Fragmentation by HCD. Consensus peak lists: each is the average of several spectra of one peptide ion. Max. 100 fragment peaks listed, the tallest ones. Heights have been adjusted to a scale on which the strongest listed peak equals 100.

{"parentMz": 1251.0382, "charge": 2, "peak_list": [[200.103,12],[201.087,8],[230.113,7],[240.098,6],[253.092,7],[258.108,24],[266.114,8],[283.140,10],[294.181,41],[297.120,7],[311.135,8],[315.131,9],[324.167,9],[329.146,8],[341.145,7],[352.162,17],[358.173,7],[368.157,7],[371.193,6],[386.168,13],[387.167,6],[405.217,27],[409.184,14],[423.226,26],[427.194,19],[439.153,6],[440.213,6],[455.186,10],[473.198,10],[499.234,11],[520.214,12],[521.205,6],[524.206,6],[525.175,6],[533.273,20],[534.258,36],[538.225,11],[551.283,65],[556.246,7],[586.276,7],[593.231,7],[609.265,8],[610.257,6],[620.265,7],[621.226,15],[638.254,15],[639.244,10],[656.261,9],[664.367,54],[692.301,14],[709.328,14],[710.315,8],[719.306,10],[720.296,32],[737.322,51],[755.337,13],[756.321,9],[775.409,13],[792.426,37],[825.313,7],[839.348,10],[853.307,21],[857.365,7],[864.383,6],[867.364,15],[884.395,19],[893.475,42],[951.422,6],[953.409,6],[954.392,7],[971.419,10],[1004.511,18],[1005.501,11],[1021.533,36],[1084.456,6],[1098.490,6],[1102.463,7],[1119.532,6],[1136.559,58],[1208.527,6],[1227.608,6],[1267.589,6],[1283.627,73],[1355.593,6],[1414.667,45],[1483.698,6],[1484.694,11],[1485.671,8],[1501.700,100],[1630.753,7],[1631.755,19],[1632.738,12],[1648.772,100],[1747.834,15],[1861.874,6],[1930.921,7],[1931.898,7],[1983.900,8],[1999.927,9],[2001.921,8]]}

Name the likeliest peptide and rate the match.
1. AGAEGSS(+79.97)NVFSMFDQTQIQEFK, 0.85
2. AGAEGS(+79.97)SNVFSMFDQTQIQEFK, 0.10

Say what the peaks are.
200.103 b3, 201.087 AE internal, 230.113 QT internal, 240.098 QE-H2O internal, 258.108 QE internal, 294.181 y2, 311.135 b4-H2O, 315.131 GAEG internal, 329.146 b4, 358.173 a5, 368.157 b5-H2O, 371.193 IQE internal, 386.168 b5, 387.167 b5 13C, 405.217 y3-H2O, 423.226 y3, 455.186 b6-H2O, 473.198 b6, 533.273 y4-H2O, 534.258 y4-NH3, 551.283 y4, 656.261 b8-H3PO4, 664.367 y5, 755.337 b9-H3PO4, 792.426 y6, 825.313 a9, 853.307 b9, 893.475 y7, 1004.511 y8-NH3, 1005.501 y8-NH3 13C, 1021.533 y8, 1119.532 y9-NH3, 1136.559 y9, 1283.627 y10, 1414.667 y11, 1483.698 y12-H2O, 1484.694 y12-H2O 13C, 1501.700 y12, 1630.753 y13-H2O, 1631.755 y13-NH3, 1632.738 y13-NH3 13C, 1648.772 y13, 1747.834 y14, 1861.874 y15

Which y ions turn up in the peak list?
y2, y3, y4, y5, y6, y7, y8, y9, y10, y11, y12, y13, y14 and y15.

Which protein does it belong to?
Myosin regulatory light chain 11 (Myl11, P97457), residues 10 to 31.

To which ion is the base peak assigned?
The signal at m/z 1648.772 corresponds to y13, namely the last 13 residues (FSMFDQTQIQEFK), charge 1+.